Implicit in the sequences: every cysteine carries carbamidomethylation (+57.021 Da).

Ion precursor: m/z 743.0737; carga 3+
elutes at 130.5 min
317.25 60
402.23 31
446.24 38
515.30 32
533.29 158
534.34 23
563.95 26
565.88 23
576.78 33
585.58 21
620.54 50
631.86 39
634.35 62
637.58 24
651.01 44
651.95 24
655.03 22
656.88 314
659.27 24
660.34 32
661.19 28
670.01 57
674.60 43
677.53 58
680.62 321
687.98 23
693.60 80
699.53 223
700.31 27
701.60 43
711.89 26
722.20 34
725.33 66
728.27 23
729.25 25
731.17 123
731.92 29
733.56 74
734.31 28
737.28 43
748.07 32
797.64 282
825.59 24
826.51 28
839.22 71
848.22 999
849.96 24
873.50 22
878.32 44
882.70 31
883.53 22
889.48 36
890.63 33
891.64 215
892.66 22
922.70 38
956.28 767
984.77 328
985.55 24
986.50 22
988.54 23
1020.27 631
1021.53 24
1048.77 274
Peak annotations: 317.25 y4; 446.24 y5; 533.29 y6; 634.35 y7; 733.56 y8; 889.48 y9; 988.54 y10; 797.64 b14^2; 848.22 b15^2; 891.64 b16^2; 956.28 b17^2; 984.77 b18^2; 656.88 b18^3; 1020.27 b19^2; 680.62 b19^3; 515.30 y6-H2O; 693.60 b20-H2O^3; 699.53 b20^3 or y20-H2O^3; 1048.77 b20^2 or y20-H2O^2; 534.34 y6 isotope
Proposed sequence: LARN(+0.98)NTIVNELVRVTSEGAGL (0.40) / LARNN(+0.98)TIVNELVRVTSEGAGL (0.40) / LARNNTIVN(+0.98)ELVRVTSEGAGL (0.10)
Localization is not certain.
Measured neutral mass: 2226.199 Da

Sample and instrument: Species: Homo sapiens. The sample: method: Orbitrap Fusion Lumos, chymotrypsin digest, CID. Enzymatic digestion was performed using chymotrypsin. MS2 fragmentation method: CID. Low-resolution MS/MS; allow 0.5 m/z on fragment masses.